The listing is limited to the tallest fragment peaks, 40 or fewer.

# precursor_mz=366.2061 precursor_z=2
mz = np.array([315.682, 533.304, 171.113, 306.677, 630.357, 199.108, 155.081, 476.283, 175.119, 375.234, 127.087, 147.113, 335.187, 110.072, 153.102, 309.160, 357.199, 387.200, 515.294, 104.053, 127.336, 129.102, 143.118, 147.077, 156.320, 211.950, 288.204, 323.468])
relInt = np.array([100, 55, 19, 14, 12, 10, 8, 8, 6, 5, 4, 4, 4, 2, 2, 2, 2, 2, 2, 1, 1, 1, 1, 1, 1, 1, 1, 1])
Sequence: TPGTSIR - confident, 99%
Calculated monoisotopic mass: 730.3974 Da
Precursor mass error: +0.4 ppm
Explained intensity: 91%
Protein match: Echinoderm microtubule-associated protein-like 5 (Eml5, Q8BQM8)
Stretches of unproven order: none
Annotated peaks: 127.087 -> internal-PG-CO, 155.081 -> internal-PG, 171.113 -> a2+, 175.119 -> y1+, 199.108 -> b2+, 288.204 -> y2+, 306.677 -> y6-H2O++, 315.682 -> y6++, 357.199 -> precursor-H2O++, 375.234 -> y3+, 476.283 -> y4+, 515.294 -> y5-H2O+, 533.304 -> y5+, 630.357 -> y6+

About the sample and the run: Species of origin: Mus musculus. Proteolysis: trypsin. Note that the instrument was Q Exactive.